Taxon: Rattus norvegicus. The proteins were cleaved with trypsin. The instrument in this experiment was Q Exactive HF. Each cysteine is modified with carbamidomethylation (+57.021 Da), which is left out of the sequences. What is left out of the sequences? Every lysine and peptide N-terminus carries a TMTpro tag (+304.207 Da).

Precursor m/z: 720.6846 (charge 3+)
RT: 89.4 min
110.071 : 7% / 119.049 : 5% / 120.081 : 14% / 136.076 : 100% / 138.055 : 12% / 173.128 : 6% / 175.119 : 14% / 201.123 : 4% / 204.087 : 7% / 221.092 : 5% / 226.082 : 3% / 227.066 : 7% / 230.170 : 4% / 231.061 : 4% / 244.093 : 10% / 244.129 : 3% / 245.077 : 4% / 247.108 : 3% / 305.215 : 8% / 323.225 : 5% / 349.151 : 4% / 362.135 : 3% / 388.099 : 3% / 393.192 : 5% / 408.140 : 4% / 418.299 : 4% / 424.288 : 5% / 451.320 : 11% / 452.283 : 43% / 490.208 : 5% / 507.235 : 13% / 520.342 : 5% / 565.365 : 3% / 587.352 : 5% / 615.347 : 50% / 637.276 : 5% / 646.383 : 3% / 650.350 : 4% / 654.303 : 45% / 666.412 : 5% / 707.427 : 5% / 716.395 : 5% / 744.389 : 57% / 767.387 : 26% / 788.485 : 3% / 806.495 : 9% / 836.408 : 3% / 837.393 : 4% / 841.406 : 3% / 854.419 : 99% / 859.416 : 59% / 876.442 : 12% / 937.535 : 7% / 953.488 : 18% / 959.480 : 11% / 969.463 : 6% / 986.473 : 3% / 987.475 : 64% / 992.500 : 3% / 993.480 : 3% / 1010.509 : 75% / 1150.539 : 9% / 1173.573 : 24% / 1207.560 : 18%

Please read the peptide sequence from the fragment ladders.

Taking the precursor at m/z 720.6846 with its charge of 3+, we get a neutral mass of 2159.032 Da.

y series, C-terminal end first, starting from the mass of water plus a proton (19.018):
y1 175.119: +156.101 = R
y3 393.192: +218.073 = a mass that would fit A + M(+15.99), or M + S
y4 507.235: +114.043 = N
y5 654.303: +147.068 = F
y6 767.387: +113.084 = L/I
y7 854.419: +87.032 = S
y8 953.488: +99.069 = V
y9 1010.509: +57.021 = G
y10 1173.573: +163.064 = Y
Final y -> MH+: 986.47 = a gap that this step does not resolve

b series from the N-terminal end, starting value H+ (1.007):
b1 452.283: +451.276 = F with the terminal +304.21
b2 615.347: +163.064 = Y
b3 744.389: +129.042 = E
b4 859.416: +115.027 = D
b5 987.475: +128.059 = Q
b6 1150.539: +163.064 = Y
b7 1207.560: +57.021 = G

Together the steps give FYEDQYGVSLFN[218.073 Da]R, with each open stretch written as its mass. Mass does not tell L from I, so L stands for either.

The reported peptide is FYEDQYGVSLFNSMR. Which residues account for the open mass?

218.073 = SM (calculated 218.073)
Whole peptide: calculated 2159.032 Da, measured 2159.032.

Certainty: secure, 99%
Ions assigned: 175.12 [y1], 393.19 [y3], 507.24 [y4], 654.30 [y5], 767.39 [y6], 854.42 [y7], 953.49 [y8], 1010.51 [y9], 1173.57 [y10], 452.28 [b1], 615.35 [b2], 744.39 [b3], 859.42 [b4], 987.48 [b5], 1150.54 [b6], 1207.56 [b7], 490.21 [y4-NH3], 637.28 [y5-NH3], 836.41 [y7-H2O], 837.39 [y7-NH3], 992.50 [y9-H2O], 993.48 [y9-NH3], 841.41 [b4-H2O], 969.46 [b5-H2O], 424.29 [a1], 587.35 [a2], 716.40 [a3], 959.48 [a5], 173.13 [internal SL-CO], 201.12 [internal SL], 221.09 [internal YG], 227.07 [internal ED-H2O], 244.09 [internal DQ], 244.13 [internal GVS], 245.08 [internal ED], 349.15 [internal QYG], 408.14 [internal YED], 120.08 [Imm-F], 136.08 [Imm-Y], 305.22 [tag ion]